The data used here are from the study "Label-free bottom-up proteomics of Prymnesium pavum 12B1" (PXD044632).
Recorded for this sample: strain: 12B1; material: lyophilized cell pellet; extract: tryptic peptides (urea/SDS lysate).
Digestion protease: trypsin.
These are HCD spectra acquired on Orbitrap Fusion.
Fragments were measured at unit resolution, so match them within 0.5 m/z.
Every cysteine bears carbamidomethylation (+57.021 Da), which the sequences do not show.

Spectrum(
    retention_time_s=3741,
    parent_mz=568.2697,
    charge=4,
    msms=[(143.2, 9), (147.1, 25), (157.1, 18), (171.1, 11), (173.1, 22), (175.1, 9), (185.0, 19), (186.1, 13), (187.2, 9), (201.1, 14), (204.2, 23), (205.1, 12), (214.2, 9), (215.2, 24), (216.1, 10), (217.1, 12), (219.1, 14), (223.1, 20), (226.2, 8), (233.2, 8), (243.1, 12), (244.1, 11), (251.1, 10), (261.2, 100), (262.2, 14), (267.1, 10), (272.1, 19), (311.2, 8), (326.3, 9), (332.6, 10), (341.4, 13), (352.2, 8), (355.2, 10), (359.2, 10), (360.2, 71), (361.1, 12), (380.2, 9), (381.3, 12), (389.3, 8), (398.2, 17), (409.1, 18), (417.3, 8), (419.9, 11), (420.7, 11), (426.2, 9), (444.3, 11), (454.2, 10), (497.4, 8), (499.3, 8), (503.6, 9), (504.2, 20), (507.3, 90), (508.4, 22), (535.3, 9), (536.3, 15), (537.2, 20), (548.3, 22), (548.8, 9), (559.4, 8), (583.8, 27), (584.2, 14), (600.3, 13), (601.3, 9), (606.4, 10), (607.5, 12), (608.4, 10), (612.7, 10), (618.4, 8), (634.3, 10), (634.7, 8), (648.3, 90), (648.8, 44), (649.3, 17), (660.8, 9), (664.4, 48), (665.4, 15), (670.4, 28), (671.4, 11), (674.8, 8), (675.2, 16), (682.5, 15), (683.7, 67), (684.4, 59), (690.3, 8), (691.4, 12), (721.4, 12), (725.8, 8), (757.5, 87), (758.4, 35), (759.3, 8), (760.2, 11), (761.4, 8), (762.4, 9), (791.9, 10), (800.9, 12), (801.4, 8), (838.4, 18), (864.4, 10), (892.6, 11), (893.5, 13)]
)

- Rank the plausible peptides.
  AAEHQFRPTGAEAM(ox)SYFVGGK (confidence 99%)

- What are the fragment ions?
  143.2 b2
147.1 y1
204.2 y2
261.2 y3
272.1 b3
360.2 y4
361.1 y4 isotope
507.3 y5
508.4 y5 isotope
537.2 b5
548.3 b10(2+)
648.3 b12(2+)
670.4 y6
671.4 y6 isotope
683.7 b13(2+)
684.4 b6
757.5 y7 or b14(2+)
800.9 b15(2+)

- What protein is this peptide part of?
  Uncharacterized protein (AB1Y20_011375, A0AB34IPZ0), residues 619 to 639.